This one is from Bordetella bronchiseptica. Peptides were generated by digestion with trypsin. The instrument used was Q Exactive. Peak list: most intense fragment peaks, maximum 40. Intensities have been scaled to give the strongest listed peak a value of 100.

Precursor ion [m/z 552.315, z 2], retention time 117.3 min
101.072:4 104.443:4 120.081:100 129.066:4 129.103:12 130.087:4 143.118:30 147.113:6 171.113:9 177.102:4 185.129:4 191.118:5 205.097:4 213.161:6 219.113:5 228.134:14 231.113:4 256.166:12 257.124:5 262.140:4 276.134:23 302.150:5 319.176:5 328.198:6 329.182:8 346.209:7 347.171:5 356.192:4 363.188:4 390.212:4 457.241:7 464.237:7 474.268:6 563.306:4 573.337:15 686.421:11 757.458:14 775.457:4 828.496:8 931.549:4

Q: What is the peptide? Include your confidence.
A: AGFAAIVQQAK
Confidence: 0.99
Not ruled out: -

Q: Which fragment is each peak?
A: 147.11 (y1), 346.21 (y3), 474.27 (y4), 573.34 (y5), 686.42 (y6), 757.46 (y7), 828.50 (y8), 129.07 (b2), 276.13 (b3), 347.17 (b4), 129.10 (y1-H2O), 130.09 (y1-NH3), 328.20 (y3-H2O), 329.18 (y3-NH3), 457.24 (y4-NH3), 101.07 (a2), 319.18 (a4), 177.10 (GF-CO internal), 185.13 (AI internal), 191.12 (FA-CO internal), 205.10 (GF internal), 213.16 (IV internal), 219.11 (FA internal), 256.17 (AAI internal), 257.12 (QQ internal), 356.19 (VQQ internal), 120.08 (imm F)
Probable co-eluting peptide: AVGVVLVTTDK/2 at m/z 551.33, with 171.11 (b2), 228.13 (b3), 262.14 (y2), 363.19 (y3), 464.24 (y4), 563.31 (y5), 775.46 (y7), 931.55 (y9)